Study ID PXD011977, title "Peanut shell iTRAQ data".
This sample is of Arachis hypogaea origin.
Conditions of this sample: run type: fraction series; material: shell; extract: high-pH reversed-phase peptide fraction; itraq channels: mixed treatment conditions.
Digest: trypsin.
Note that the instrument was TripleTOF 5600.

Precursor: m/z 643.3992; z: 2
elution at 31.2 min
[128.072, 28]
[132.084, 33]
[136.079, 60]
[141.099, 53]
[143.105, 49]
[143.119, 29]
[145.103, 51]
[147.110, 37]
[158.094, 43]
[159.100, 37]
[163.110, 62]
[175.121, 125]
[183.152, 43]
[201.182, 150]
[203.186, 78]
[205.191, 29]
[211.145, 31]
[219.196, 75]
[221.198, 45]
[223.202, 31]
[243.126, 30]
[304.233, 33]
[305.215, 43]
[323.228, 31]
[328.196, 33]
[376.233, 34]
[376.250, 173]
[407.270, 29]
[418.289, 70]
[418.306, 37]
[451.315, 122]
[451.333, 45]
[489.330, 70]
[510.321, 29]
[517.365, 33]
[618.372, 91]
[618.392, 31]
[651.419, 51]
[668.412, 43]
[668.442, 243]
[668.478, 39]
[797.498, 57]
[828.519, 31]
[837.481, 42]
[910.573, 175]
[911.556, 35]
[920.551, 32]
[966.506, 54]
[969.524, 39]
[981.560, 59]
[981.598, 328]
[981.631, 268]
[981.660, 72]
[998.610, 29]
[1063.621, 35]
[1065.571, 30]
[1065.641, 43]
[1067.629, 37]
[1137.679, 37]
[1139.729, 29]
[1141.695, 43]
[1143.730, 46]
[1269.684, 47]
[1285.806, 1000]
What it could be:
* [iTRAQ8plex]-AIEPLLGIR [99%]
Mods: an iTRAQ 8-plex tag on the N-terminus
Elemental formula: C52[13C]7H104N15[15N]O15
Monoisotopic mass: 1284.8072 Da
Mass error: -18.2 ppm
Share of listed intensity explained: 23%
Bonds covered: 6 of 8
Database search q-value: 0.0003
Precursor neutral mass: 1284.784 Da
Peak assignments: 158.094 y1-NH3, 175.121 y1, 305.215 tag ion, 328.196 y3-NH3, 376.250 b1, 489.330 b2, 618.372 b3, 651.419 y6-NH3, 668.442 y6, 797.498 y7, 828.519 b5, 910.573 y8, 998.610 b7